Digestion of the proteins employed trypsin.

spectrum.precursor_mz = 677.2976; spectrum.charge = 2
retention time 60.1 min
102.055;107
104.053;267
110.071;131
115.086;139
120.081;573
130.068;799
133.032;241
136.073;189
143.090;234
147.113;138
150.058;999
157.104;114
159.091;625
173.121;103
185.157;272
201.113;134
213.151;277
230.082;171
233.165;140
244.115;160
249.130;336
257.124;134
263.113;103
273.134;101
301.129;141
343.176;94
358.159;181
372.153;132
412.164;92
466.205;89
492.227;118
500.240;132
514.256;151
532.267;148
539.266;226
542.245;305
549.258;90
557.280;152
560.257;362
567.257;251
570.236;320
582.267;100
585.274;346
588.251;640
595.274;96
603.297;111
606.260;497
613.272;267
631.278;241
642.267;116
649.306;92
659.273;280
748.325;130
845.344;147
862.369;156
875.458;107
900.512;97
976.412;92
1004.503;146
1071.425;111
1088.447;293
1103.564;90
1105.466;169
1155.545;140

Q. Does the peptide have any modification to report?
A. No modifications to list.

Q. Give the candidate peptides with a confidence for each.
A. AANDSFAANWGVM
Match probability: 0.99
Other possibilities: none found

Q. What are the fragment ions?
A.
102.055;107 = n/a
104.053;267 = immonium M
110.071;131 = n/a
115.086;139 = a_2
120.081;573 = immonium F
130.068;799 = n/a
133.032;241 = n/a
136.073;189 = n/a
143.090;234 = n/a
147.113;138 = n/a
150.058;999 = y_1
157.104;114 = n/a
159.091;625 = immonium W
173.121;103 = n/a
185.157;272 = n/a
201.113;134 = n/a
213.151;277 = n/a
230.082;171 = n/a
233.165;140 = n/a
244.115;160 = n/a
249.130;336 = y_2
257.124;134 = b_3
263.113;103 = n/a
273.134;101 = internal NW-CO
301.129;141 = internal NW
343.176;94 = internal WGV
358.159;181 = n/a
372.153;132 = b_4
412.164;92 = n/a
466.205;89 = n/a
492.227;118 = y_4
500.240;132 = n/a
514.256;151 = n/a
532.267;148 = n/a
539.266;226 = n/a
542.245;305 = n/a
549.258;90 = n/a
557.280;152 = n/a
560.257;362 = n/a
567.257;251 = n/a
570.236;320 = n/a
582.267;100 = n/a
585.274;346 = n/a
588.251;640 = n/a
595.274;96 = n/a
603.297;111 = n/a
606.260;497 = n/a
613.272;267 = n/a
631.278;241 = n/a
642.267;116 = n/a
649.306;92 = n/a
659.273;280 = b_7-H2O
748.325;130 = b_8
845.344;147 = b_9-NH3
862.369;156 = b_9
875.458;107 = n/a
900.512;97 = n/a
976.412;92 = n/a
1004.503;146 = n/a
1071.425;111 = n/a
1088.447;293 = b_11-NH3
1103.564;90 = n/a
1105.466;169 = b_11
1155.545;140 = n/a

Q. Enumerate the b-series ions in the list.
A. b3, b4, b8, b9 and b11.